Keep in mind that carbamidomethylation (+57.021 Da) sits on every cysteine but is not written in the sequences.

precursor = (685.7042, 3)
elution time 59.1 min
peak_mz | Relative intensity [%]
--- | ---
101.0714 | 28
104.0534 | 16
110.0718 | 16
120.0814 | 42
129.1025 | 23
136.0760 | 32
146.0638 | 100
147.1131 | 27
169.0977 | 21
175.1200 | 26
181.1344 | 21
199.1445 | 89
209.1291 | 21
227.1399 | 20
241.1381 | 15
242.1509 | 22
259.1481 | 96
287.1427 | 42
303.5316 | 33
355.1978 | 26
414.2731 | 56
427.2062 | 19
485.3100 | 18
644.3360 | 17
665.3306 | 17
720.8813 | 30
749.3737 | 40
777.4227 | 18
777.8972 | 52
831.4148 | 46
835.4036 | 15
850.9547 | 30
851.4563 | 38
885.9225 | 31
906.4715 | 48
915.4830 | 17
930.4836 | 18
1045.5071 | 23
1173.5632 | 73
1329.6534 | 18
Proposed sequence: [+42.0106]-ALQFIGQHEIDYLAPAVK, probability 0.35; alternatively other, probability 0.65
Fragment assignments: Q immonium = 101.0714; H immonium = 110.0718; F immonium = 120.0814; y1-H2O = 129.1025; Y immonium = 136.0760; y1 = 147.1131; a2 = 199.1445; b2-H2O = 209.1291; b2 = 227.1399; b3 = 355.1978; y4 = 414.2731; y5 = 485.3100; y13++ = 720.8813; y14++ = 777.4227; y15++ = 850.9547; y15++ 13C = 851.4563; y16-NH3++ = 906.4715

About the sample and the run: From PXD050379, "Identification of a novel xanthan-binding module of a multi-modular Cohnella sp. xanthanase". Sample: Cohnella sp. Conditions of this sample: strain: 56 VKM B-36720; genome: JAZDQE000000000; material: culture supernatant (secretome); extract: in-gel tryptic digest. For digestion, trypsin was used. Instrument and fragmentation method: Q Exactive HF, HCD.